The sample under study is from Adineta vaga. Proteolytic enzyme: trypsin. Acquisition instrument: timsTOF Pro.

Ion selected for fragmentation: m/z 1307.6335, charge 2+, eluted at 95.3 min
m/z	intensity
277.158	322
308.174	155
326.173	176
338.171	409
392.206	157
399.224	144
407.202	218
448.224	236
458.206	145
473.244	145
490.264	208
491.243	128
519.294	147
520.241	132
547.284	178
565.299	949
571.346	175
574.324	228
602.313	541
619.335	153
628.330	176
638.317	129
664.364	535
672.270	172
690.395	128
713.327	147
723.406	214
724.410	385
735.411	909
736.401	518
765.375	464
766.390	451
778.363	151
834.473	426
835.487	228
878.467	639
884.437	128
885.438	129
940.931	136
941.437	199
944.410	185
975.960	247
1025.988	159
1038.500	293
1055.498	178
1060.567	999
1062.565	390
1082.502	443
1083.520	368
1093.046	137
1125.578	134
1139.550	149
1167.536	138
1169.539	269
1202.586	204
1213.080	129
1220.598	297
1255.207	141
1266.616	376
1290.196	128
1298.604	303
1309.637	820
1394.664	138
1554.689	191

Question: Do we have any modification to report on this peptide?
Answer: Modified: yes (carbamidomethylation on C8 and carbamidomethylation on C12).

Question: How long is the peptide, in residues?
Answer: The peptide has 23 residues.

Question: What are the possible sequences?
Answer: LYEPVYLC(+57.02)EVQC(+57.02)PEVAVGGIYGV (confident)

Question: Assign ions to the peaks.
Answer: 1060.57: y11 | 565.30: y6 | 735.41: y8 | 878.47: b7 | 602.31: b5 | 664.36: y7 | 765.38: b6 | 834.47: y9 | 338.17: y3 | 1266.62: b10 | 277.16: b2 | 1298.60: precursor-H2O^2 | 1220.60: y12 | 1038.50: b8 | 574.32: a5 | 1202.59: y12-H2O | 1554.69: b12 | 326.17: EPV internal | 1139.55: a9 | 399.22: EVAV internal | 1167.54: b9 | 1394.66: b11

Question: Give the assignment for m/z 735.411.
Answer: The ion observed at m/z 735.411 is y8. It represents the last 8 residues (AVGGIYGV), charge 1+.